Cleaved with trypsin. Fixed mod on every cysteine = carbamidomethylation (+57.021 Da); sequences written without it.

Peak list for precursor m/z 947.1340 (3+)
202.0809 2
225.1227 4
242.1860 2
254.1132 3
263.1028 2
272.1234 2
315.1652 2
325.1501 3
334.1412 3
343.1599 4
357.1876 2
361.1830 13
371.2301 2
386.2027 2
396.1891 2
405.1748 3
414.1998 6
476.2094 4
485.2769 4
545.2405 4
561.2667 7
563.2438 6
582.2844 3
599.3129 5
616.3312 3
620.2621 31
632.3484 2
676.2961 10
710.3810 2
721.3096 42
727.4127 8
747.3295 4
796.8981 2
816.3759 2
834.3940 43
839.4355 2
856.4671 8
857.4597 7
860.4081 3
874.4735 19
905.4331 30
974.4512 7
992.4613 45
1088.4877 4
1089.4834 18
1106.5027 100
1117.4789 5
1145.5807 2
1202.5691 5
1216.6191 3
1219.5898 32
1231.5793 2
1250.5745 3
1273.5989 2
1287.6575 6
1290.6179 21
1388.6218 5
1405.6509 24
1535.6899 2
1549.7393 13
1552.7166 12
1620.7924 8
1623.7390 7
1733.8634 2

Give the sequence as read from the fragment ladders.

The precursor at m/z 947.1340 with charge 3+ has a neutral mass of 2838.380 Da.

For the y series, read from the C-terminus and start from water plus a proton (19.018):
y? 361.1830: +342.1652 = tentatively R + W, order unknown
y? 476.2094: +115.0264 = D
y? 563.2438: +87.0344 = S
y? 620.2621: +57.0183 = G
y? 721.3096: +101.0475 = T
y? 834.3940: +113.0844 = L/I
y? 905.4331: +71.0391 = A
y? 992.4613: +87.0282 = S
y? 1106.5027: +114.0414 = N
y? 1219.5898: +113.0871 = L/I
y? 1290.6179: +71.0281 = A
y? 1405.6509: +115.0330 = D
y? 1552.7166: +147.0657 = F
y? 1623.7390: +71.0224 = A
From the final y ion to the full peptide (MH+): 1215.65 = a gap (residues unknown)

With a proton (1.007) as the starting point, the b ladder from the N-terminus reads:
b? 371.2301: +370.2228 = a gap (residues unknown)
b? 485.2769: +114.0468 = N
b? 599.3129: +114.0360 = N
b? 727.4127: +128.0998 = K
b? 874.4735: +147.0608 = F
b? 1145.5807: +271.1072 = a gap (residues unknown)
b? 1216.6191: +71.0384 = A
b? 1287.6575: +71.0384 = A
b? 1549.7393: +262.0818 = tentatively D + F, or D + M(+15.99), or M + M, order unknown
b? 1620.7924: +71.0531 = A
b? 1733.8634: +113.0710 = L/I

From these steps alone: <gap 370.2228>NNKF<gap 271.1072>AAFDALNSALTGSD<gap 342.1652>. L stands for leucine or isoleucine, which have the same mass.

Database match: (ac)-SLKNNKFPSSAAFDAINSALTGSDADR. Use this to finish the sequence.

(ac)-SLK weighs 370.222, for the gap of 370.2228.
PSS weighs 271.117, for the gap of 271.1072.
ADR weighs 342.165, for the gap of 342.1652.
The peptide's calculated mass is 2838.378 Da.

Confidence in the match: 0.95
What each peak is:
- y3, 361.1830
- y4, 476.2094
- y5, 563.2438
- y6, 620.2621
- y7, 721.3096
- y8, 834.3940
- y9, 905.4331
- y10, 992.4613
- y11, 1106.5027
- y12, 1219.5898
- y13, 1290.6179
- y14, 1405.6509
- y15, 1552.7166
- y16, 1623.7390
- b3, 371.2301
- b4, 485.2769
- b5, 599.3129
- b6, 727.4127
- b7, 874.4735
- b10, 1145.5807
- b11, 1216.6191
- b12, 1287.6575
- b14, 1549.7393
- b15, 1620.7924
- b16, 1733.8634
- y5-H2O, 545.2405
- y8-H2O, 816.3759
- y10-H2O, 974.4512
- y11-H2O, 1088.4877
- y11-NH3, 1089.4834
- y12-NH3, 1202.5691
- y13-NH3, 1273.5989
- y14-NH3, 1388.6218
- y15-NH3, 1535.6899
- b2-H2O, 225.1227
- b5-NH3, 582.2844
- b6-NH3, 710.3810
- b7-H2O, 856.4671
- b7-NH3, 857.4597
- b24-NH3++, 1231.5793
- NS internal, 202.0809
- LK internal, 242.1860
- PSS-H2O internal, 254.1132
- FD internal, 263.1028
- PSS internal, 272.1234
- INS internal, 315.1652
- AFD internal, 334.1412
- PSSA internal, 343.1599
- KNN internal, 357.1876
- AINS internal, 386.2027
- AAFD internal, 405.1748
- DAIN internal, 414.1998
- PSSAAF internal, 561.2667